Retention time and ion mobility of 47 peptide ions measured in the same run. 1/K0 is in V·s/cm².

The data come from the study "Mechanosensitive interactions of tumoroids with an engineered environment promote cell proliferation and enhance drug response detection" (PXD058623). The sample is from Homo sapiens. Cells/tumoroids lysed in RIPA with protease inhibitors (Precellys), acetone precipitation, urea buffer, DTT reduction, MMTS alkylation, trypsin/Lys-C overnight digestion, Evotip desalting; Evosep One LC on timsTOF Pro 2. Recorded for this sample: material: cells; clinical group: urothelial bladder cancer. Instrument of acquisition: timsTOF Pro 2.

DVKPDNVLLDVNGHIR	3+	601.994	24.6	0.878
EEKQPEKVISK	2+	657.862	9.3	0.909
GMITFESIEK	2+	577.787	27.6	0.857
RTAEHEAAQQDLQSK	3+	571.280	4.1	0.762
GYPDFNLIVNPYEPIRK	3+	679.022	34.4	0.866
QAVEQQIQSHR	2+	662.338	6.1	0.905
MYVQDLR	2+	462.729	15.7	0.795
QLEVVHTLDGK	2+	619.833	16.7	0.900
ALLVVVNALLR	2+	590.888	41.2	0.921
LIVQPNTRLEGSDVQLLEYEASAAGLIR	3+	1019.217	40.0	1.186
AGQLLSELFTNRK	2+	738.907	30.7	0.995
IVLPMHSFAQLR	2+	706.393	29.9	1.000
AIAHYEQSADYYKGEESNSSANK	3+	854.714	8.8	0.991
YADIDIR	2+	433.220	19.0	0.776
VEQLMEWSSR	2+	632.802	24.2	0.891
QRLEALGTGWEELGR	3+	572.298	27.6	0.789
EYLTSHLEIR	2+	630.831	20.6	0.928
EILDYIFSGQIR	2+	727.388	39.4	0.972
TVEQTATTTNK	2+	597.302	4.2	0.853
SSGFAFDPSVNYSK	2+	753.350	25.9	0.966
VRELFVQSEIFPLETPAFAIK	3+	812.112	40.5	0.902
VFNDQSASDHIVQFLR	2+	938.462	30.4	1.133
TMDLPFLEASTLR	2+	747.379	38.7	0.965
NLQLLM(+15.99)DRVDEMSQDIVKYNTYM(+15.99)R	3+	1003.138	39.7	1.102
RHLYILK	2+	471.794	10.6	0.833
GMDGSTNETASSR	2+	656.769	4.3	0.874
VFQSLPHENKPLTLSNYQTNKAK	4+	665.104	17.3	0.927
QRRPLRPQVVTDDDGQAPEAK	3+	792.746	7.6	0.906
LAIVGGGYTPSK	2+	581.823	19.7	0.890
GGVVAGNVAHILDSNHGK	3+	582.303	20.2	0.820
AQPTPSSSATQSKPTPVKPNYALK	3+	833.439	9.5	1.027
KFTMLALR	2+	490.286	23.3	0.824
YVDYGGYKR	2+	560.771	7.9	0.862
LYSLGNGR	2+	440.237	12.0	0.768
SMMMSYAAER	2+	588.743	17.9	0.876
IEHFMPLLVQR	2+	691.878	29.1	0.955
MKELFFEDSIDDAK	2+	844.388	28.4	1.072
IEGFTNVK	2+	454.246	14.4	0.779
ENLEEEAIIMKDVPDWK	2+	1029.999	33.3	1.215
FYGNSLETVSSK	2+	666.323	18.0	0.916
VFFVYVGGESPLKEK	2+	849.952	30.7	1.110
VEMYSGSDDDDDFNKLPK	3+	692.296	21.4	0.899
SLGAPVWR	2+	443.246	21.8	0.774
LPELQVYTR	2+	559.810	24.2	0.856
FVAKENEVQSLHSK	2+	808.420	7.5	1.026
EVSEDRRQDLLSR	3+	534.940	8.1	0.772
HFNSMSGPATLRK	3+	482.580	8.2	0.796